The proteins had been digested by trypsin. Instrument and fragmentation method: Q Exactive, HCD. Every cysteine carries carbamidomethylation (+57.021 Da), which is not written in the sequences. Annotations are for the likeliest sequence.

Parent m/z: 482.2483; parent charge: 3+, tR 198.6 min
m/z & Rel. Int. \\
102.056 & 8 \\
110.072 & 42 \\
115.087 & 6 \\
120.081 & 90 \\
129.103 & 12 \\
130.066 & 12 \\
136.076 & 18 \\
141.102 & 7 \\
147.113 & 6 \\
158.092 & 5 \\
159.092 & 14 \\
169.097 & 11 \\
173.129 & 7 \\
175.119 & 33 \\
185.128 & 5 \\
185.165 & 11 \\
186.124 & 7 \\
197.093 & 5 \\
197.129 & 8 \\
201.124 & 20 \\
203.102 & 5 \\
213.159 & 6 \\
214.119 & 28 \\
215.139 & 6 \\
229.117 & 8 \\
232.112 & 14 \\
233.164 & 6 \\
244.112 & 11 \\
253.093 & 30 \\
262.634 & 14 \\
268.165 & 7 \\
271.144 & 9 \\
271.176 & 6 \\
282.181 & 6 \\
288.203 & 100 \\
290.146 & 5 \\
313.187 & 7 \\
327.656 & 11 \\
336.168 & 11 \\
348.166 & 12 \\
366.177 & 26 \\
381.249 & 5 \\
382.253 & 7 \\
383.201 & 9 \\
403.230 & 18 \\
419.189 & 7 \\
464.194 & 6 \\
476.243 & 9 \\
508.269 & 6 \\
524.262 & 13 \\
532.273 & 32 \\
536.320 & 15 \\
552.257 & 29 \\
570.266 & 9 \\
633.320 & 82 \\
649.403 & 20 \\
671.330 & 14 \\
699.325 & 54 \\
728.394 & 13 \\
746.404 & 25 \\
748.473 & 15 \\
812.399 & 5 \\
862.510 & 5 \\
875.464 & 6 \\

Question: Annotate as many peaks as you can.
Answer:
175.119: y1
288.203: y2
403.230: y3
532.273: y4
633.320: y5
746.404: y6
253.093: b2
366.177: b3
552.257: b4
699.325: b5
158.092: y1-NH3
271.176: y2-NH3
728.394: y6-H2O
875.464: y7-H2O
348.166: b3-H2O
570.266: b9-H2O^2
524.262: a4
671.330: a5
476.243: prec-H2O^3
197.129: internal LT-H2O
201.124: internal DL-CO
215.139: internal LT
229.117: internal DL
102.056: immonium E
110.072: immonium H
120.081: immonium F
159.092: immonium W

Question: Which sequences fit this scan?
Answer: HDLWFLTEDIR (0.99)